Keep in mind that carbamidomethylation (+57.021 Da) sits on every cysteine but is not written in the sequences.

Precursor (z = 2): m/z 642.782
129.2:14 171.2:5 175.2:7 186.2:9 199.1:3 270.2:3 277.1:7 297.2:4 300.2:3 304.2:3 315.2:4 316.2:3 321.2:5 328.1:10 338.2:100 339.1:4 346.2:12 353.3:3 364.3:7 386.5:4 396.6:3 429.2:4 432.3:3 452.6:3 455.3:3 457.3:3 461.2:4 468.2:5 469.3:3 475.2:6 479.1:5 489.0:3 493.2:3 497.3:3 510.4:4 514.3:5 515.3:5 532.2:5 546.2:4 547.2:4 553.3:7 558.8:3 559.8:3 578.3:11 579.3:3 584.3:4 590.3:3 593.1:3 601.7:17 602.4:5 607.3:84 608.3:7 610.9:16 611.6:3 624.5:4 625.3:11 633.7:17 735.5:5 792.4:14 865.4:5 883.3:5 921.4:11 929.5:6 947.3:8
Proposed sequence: ESM(+15.99)EGKPGDYR
Confidence: 99%
Modified residues: oxidation on M3
Elemental formula: C52H81N15O21S
Calculated mass: 1283.5452 Da
Share of listed intensity explained: 59%
Bonds covered: 8 of 10
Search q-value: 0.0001
Protein match: Putative DNA-directed RNA polymerase beta subunit 1 (SPN3US_0023, G5DEB6)
Location: 313-323
Observed mass: 1283.549 Da
Order not fixed by the main ion series: S2-M3, G8-D9
Ion assignments: 175.2 -> y1, 199.1 -> b2-H2O, 304.2 -> y5^2, 321.2 -> y2-NH3, 338.2 -> y2, 346.2 -> b3-H2O, 364.3 -> b3, 475.2 -> b4-H2O, 510.4 -> y4, 532.2 -> b5-H2O, 578.3 -> y10^2, 590.3 -> y5-NH3, 607.3 -> y5, 608.3 -> y5 M+1, 633.7 -> p-H2O^2, 735.5 -> y6, 792.4 -> y7, 921.4 -> y8, 929.5 -> b9-H2O, 947.3 -> b9

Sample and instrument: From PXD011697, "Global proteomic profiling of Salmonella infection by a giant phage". Species: Salmonella phage SPN3US. Recorded for this sample: material: cells; medium: M9CA medium with glucose. The protease used was trypsin. The data come from Orbitrap Fusion Lumos. Fragment tolerance: 0.5 m/z.